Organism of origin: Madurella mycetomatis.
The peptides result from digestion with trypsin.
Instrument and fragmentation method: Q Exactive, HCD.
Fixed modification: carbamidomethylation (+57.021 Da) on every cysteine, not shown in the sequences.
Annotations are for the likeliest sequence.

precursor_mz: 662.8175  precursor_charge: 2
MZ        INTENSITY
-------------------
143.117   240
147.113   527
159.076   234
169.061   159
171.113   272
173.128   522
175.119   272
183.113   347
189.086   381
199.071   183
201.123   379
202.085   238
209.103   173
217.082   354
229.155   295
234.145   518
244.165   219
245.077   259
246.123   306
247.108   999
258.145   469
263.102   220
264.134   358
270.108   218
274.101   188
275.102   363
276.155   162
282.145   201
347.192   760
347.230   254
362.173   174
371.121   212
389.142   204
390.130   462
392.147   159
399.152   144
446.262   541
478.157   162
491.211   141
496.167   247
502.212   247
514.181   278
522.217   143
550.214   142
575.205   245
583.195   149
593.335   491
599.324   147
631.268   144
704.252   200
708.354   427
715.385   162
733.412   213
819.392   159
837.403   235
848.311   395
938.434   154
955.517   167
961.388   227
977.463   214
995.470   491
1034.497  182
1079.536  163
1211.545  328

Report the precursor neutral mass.
1323.620 Da, the result of (m/z minus 1.00728) times 2.

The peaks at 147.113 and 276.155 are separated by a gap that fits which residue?
The gap comes to 129.042. The residue that fits is glutamate (E), residue mass 129.043.

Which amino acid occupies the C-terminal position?
Lysine [K].

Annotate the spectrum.
147.113 -> y1 +K, 276.155 -> y2 +E, 347.192 -> y3 +A, 446.262 -> y4 +V, 593.335 -> y5 +F, 708.354 -> y6 +D, 837.403 -> y7 +E, 938.434 -> y8 +T, 995.470 -> y9 +G, 1211.545 -> y11 +SE, 201.123 -> b2 +IS, 258.145 -> y2-18, 819.392 -> y7-18, 977.463 -> y9-18, 183.113 -> b2-18, 173.128 -> a2, 362.173 -> internal-DFV, 392.147 -> internal-EDF, 491.211 -> internal-EDFV

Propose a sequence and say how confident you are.
1. ISEGTEDFVAEK: 99%